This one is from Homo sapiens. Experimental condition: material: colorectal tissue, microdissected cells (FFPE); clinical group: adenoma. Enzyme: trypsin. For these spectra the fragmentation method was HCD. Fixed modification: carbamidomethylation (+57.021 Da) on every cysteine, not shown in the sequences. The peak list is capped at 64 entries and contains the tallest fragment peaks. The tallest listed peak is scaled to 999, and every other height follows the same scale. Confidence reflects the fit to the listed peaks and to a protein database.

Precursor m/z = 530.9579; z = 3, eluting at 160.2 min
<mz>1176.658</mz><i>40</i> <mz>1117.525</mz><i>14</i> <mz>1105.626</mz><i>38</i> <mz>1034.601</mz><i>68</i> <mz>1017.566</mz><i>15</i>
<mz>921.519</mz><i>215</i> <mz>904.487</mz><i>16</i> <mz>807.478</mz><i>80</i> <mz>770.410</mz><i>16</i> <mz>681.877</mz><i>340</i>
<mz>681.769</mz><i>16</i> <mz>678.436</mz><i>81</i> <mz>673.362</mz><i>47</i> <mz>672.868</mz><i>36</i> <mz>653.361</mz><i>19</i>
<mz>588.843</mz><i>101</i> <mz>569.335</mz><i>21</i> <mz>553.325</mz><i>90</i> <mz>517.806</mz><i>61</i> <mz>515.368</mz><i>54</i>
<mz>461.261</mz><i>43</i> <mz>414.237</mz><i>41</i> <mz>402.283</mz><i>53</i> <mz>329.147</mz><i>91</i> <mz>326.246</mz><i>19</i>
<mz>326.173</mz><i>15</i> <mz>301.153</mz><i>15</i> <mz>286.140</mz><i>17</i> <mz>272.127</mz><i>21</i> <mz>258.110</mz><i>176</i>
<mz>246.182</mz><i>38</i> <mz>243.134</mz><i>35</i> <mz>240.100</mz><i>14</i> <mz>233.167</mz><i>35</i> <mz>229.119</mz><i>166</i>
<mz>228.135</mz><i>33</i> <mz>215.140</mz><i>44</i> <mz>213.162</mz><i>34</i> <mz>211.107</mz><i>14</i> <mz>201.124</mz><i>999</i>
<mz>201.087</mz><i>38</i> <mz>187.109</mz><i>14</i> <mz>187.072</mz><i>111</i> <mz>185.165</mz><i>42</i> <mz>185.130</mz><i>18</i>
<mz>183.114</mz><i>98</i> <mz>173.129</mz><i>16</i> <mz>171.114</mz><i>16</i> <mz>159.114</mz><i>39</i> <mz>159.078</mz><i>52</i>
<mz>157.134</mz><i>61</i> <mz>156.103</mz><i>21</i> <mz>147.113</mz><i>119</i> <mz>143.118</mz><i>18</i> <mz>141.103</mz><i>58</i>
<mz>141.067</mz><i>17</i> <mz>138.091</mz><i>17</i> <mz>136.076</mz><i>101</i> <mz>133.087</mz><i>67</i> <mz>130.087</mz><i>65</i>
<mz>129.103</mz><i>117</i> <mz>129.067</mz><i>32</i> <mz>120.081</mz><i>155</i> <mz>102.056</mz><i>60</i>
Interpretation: DLGEAALNEYLRVK, very strong
Modified residues: none; Elemental formula: C70H115N19O23; Theoretical neutral mass: 1589.8413 Da; Error: +6.6 ppm; Explained intensity: 79%; Bonds covered: 12 of 13; From protein: Cytosolic 10-formyltetrahydrofolate dehydrogenase (ALDH1L1, O75891); Organism: Homo sapiens; Stretches of unproven order: D1-L2
Assigned peaks:
- immonium E, 102.056
- y1-H2O+, 129.103
- y1-NH3+, 130.087
- immonium Y, 136.076
- int. LG-CO, 143.118
- y1+, 147.113
- int. AL-CO, 157.134
- int. GE-CO, 159.078
- int. LG, 171.114
- int. AL, 185.130
- int. GE, 187.072
- int. EA, 201.087
- a2+, 201.124
- b2-H2O+, 211.107
- int. LN, 228.135
- b2+, 229.119
- int. GEA-H2O, 240.100
- y2+, 246.182
- int. GEA, 258.110
- int. EAA, 272.127
- b3+, 286.140
- int. GEAA, 329.147
- y3+, 402.283
- y7++, 461.261
- y4+, 515.368
- y8++, 517.806
- y9++, 553.325
- y10++, 588.843
- y11++, 653.361
- y12-H2O++, 672.868
- y12-NH3++, 673.362
- y5+, 678.436
- y12++, 681.877
- y6+, 807.478
- y7-NH3+, 904.487
- y7+, 921.519
- y8-NH3+, 1017.566
- y8+, 1034.601